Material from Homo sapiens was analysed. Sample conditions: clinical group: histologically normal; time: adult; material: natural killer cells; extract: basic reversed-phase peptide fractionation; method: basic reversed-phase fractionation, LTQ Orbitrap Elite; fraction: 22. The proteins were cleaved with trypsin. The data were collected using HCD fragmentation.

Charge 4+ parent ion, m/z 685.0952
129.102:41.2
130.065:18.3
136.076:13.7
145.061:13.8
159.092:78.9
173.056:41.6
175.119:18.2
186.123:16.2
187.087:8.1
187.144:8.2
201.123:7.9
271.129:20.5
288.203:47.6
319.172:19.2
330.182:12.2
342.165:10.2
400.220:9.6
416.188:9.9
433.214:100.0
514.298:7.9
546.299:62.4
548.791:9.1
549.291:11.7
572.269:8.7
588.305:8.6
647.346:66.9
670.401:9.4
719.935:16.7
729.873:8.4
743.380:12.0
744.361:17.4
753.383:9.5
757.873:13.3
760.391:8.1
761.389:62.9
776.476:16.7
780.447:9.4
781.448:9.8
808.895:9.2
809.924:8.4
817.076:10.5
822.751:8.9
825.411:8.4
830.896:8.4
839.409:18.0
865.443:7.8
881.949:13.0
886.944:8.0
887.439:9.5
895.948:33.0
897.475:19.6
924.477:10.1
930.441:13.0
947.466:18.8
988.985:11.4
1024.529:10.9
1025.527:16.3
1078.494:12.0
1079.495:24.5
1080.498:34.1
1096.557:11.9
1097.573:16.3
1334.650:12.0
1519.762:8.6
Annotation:
* 175.119 = y1
* 319.172 = y3
* 433.214 = y4
* 546.299 = y5
* 647.346 = y6
* 761.389 = y7
* 947.466 = y8
* 822.751 = y21^3
* 173.056 = b1
* 572.269 = b5
* 757.873 = b13^2
* 839.409 = b14^2
* 895.948 = b15^2
* 988.985 = b16^2
* 416.188 = y4-NH3
* 743.380 = y7-H2O
* 744.361 = y7-NH3
* 930.441 = y8-NH3
* 924.477 = y15-NH3^2
* 830.896 = b14-NH3^2
* 886.944 = b15-H2O^2
* 887.439 = b15-NH3^2
* 145.061 = a1
* 186.123 = int. GK
* 400.220 = int. VGKD
* 136.076 = Imm-Y
* 159.092 = Imm-W
Proposed sequence: [Carbamyl]-EVGKDVSDEKLRDYIWNTLNSGR
Reliability: 99%
PTMs: carbamylation on the N-terminus
Monoisotopic mass: 2736.3467 Da
Mass error: +1.8 ppm
Stretches of unproven order: G3-D5, V6-D13, S21-G22